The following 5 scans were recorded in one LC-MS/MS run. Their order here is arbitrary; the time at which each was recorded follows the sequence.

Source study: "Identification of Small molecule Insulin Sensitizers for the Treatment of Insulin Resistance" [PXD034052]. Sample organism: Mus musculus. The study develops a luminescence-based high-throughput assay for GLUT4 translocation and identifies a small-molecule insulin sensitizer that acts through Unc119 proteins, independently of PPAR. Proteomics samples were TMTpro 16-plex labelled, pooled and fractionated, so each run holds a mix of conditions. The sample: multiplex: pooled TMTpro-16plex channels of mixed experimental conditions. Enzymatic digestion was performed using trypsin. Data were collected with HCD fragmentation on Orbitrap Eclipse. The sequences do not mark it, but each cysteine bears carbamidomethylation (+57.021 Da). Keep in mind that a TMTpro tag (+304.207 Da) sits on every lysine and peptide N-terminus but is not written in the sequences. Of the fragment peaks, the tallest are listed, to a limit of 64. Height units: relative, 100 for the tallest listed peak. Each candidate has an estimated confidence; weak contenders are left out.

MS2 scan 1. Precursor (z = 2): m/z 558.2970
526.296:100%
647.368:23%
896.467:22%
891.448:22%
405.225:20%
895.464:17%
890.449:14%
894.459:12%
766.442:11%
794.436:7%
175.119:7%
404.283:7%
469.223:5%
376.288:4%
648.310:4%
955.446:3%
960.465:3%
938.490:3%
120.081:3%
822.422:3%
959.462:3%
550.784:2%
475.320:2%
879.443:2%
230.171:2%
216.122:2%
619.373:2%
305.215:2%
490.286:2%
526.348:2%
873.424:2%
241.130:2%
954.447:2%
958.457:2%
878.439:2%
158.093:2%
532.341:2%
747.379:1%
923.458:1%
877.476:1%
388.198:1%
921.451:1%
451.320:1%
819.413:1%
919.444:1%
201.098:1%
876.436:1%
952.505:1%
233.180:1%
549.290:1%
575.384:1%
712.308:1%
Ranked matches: {"VAGDFM[Oxidation]R": "99%"}
Ions assigned: y1 175.119, y3 469.223, y6 712.308, b1 404.283, b2 475.320, b3 532.341, b4 647.368, b5 794.436, y1-NH3 158.093, y3-CH4SO 405.225, y6-CH4SO 648.310, b6-CH4SO 877.476, b6-H2O 923.458, a1 376.288, a4 619.373, a5 766.442, p-CH4SO(2+) 526.296, p-H2O(2+) 549.290, imm. F 120.081, tag ion 305.215
Recorded at 9.5 min

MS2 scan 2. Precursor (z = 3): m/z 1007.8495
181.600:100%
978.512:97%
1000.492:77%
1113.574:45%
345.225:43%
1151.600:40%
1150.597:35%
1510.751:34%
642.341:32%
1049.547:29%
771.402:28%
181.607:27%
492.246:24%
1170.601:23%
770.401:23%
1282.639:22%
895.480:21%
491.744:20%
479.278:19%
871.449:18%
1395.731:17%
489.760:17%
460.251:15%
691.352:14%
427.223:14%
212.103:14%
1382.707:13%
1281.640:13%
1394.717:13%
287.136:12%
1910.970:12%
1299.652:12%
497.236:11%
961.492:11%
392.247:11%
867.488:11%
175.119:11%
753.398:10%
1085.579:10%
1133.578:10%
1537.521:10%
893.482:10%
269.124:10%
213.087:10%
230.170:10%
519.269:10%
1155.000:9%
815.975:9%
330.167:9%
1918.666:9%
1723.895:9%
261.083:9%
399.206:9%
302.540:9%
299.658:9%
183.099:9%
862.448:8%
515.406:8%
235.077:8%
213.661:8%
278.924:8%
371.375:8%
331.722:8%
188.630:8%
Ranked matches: {"SSYQTEIGQTLDLMTAPQGHVDLGR": "99%"}
Ions assigned: y1 175.119, y3 345.225, y4 460.251, y7 753.398, y9 978.512, y9(2+) 489.760, y10 1049.547, y11 1150.597, y12 1281.640, y13 1394.717, y16 1723.895, y16(2+) 862.448, b1 392.247, b2 479.278, b3 642.341, b4 770.401, b5 871.449, b6 1000.492, b7 1113.574, b8 1170.601, y9-NH3 961.492, y11-NH3 1133.578, a7 1085.579, internal GQT-H2O 269.124, internal GQT 287.136, internal TLD 330.167, internal PQGHV 519.269, y11 iso1 1151.600, y13 iso1 1395.731
Recorded at 61.5 min

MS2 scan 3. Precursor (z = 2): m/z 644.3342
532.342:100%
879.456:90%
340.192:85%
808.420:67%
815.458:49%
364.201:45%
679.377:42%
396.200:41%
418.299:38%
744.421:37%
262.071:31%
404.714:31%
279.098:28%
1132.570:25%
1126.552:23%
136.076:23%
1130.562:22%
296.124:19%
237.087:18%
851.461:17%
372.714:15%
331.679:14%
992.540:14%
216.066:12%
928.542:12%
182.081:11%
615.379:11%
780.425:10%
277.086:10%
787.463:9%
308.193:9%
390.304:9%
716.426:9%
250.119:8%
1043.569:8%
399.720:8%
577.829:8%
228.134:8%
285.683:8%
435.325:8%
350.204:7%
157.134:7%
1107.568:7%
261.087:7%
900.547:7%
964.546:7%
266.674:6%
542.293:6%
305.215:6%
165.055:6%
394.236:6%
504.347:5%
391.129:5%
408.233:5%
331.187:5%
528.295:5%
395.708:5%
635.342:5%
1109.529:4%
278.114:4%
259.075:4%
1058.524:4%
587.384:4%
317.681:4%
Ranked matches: {"LNM[Oxidation]EAINY": "99%"}
Ions assigned: y1 182.081, y2 296.124, b1 418.299, b2 532.342, b3 679.377, b4 808.420, b5 879.456, b6 992.540, y2-H2O 278.114, y2-NH3 279.098, b3-CH4SO 615.379, b4-CH4SO 744.421, b5-CH4SO 815.458, b6-CH4SO 928.542, a1 390.304, a2 504.347, a4 780.425, a5 851.461, a6 964.546, internal NM[Oxidation]E 391.129, imm. Y 136.076, tag ion 305.215
Recorded at 23.8 min

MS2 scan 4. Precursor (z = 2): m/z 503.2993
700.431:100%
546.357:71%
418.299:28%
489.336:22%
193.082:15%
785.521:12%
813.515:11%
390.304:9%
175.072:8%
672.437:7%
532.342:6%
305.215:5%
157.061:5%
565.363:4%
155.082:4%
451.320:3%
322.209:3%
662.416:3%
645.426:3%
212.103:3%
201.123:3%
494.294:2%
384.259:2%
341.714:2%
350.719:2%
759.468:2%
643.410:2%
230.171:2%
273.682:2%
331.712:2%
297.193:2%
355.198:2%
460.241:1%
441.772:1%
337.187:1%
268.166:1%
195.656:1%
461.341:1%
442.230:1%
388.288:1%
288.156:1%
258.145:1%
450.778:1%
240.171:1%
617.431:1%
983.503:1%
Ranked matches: {"IAGPGLSS": "99%"}
Ions assigned: y2 193.082, y5 460.241, b1 418.299, b2 489.336, b3 546.357, b4 643.410, b5 700.431, b6 813.515, y2-H2O 175.072, y3-H2O 288.156, y5-H2O 442.230, a1 390.304, a2 461.341, a5 672.437, a6 785.521, p-H2O(2+) 494.294, internal GP 155.082, internal LS 201.123, internal GPG 212.103, internal GLS 258.145, internal PGL 268.166, internal PGLS 355.198, tag ion 305.215
Recorded at 18.9 min

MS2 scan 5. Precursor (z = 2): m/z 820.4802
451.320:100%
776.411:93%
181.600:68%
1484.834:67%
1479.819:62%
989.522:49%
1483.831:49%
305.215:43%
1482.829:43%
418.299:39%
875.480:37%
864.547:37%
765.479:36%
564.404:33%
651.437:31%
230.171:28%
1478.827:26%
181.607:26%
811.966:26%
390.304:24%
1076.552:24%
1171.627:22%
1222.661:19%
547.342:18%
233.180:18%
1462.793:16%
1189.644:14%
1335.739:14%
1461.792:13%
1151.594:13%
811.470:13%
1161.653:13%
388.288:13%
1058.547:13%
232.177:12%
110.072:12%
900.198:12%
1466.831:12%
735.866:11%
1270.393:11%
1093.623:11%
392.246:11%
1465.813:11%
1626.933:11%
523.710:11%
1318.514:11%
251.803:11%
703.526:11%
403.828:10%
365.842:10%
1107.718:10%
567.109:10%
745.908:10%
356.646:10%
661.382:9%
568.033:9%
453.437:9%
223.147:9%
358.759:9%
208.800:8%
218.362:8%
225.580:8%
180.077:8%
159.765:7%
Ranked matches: {"LENDVNSLK": "99%"}
Ions assigned: y1 451.320, y2 564.404, y3 651.437, y4 765.479, y5 864.547, y7 1093.623, y8 1222.661, b1 418.299, b2 547.342, b3 661.382, b4 776.411, b5 875.480, b6 989.522, b7 1076.552, b8 1189.644, b7-H2O 1058.547, b8-H2O 1171.627, a1 390.304, p-H2O(2+) 811.470, p-NH3(2+) 811.966, tag ion 305.215
Recorded at 26.6 min